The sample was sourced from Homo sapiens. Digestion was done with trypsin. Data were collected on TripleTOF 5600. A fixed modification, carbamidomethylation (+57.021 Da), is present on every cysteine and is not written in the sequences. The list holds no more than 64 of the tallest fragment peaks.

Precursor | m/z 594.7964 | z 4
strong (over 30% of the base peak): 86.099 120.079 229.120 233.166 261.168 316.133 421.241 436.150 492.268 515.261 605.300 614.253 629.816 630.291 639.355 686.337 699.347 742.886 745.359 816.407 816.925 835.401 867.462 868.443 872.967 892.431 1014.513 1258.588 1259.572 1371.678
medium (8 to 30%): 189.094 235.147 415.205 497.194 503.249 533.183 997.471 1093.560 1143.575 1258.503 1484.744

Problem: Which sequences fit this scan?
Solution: TSSCPVIFILDEFDLFAHHK
Estimated probability: 99%
Alternatives: -

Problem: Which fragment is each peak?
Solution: 492.268 y4, 867.462 y7 +DLF, 1014.513 y8 +F, 1143.575 y9 +E, 1258.588 y10 +D, 1371.678 y11 +L, 686.337 y11²⁺, 1484.744 y12 +I, 742.886 y12²⁺, 816.407 y13²⁺ +F, 872.967 y14²⁺ +I, 436.150 b4, 745.359 b7 +PVI, 892.431 b8 +F, 997.471 y8-NH3, 614.253 b6-H2O, 229.120 int. LD, 86.099 imm(L/I), 120.079 imm(F)

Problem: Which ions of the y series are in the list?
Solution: y4, y7, y8, y9, y10, y11, y12, y13 and y14.

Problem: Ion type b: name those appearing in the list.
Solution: b4, b7 and b8.

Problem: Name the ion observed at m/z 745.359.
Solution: m/z 745.359: b7, the first 7 residues (TSSCPVI), charge 1+.